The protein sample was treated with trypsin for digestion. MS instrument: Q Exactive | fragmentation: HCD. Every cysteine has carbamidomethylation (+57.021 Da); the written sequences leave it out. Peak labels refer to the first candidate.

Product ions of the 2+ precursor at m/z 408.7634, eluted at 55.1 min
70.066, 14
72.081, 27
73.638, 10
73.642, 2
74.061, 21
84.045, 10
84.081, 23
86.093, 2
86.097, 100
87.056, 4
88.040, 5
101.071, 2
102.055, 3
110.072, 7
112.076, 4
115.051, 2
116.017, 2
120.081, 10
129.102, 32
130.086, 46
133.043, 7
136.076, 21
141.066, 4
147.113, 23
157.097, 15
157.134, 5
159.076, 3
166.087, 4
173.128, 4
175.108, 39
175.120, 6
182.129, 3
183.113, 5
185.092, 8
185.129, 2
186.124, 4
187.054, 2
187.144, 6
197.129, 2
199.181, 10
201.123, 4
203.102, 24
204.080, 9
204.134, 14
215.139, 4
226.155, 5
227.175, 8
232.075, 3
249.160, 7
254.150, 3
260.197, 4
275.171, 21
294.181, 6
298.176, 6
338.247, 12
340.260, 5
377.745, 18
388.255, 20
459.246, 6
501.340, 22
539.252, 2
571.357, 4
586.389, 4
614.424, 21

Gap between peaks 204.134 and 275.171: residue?
The step is 71.037; alanine (A) has residue mass 71.037 and matches it.

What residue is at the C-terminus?
That is lysine (K).

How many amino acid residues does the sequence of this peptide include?
Number of residues: 8.

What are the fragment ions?
- 74.061: a1
- 84.081: imm K-NH3
- 86.097: imm L/I
- 129.102: y1-H2O
- 130.086: y1-NH3
- 147.113: y1
- 157.134: int LA-CO
- 175.108: a2
- 185.092: b2-H2O
- 185.129: int LA
- 186.124: y2-H2O
- 187.144: int TI-CO
- 197.129: int TI-H2O
- 199.181: int II-CO
- 203.102: b2
- 204.134: y2
- 215.139: int TI
- 227.175: int II
- 275.171: y3
- 298.176: b3-H2O
- 340.260: int IIL
- 388.255: y4
- 501.340: y5
- 614.424: y6

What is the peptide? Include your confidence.
TTIILAGK, secure, 99%

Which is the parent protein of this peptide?
Cytoplasmic aconitate hydratase (NEMVEDRAFT_v1g93721, A7RU37), residues 738 to 745.

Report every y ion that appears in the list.
y1, y2, y3, y4, y5 and y6.

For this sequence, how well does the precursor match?
Computed m/z 408.7631, giving +0.7 ppm error.

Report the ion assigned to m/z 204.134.
Peak m/z 204.134 -> y2: the last 2 residues (GK), charge 1+.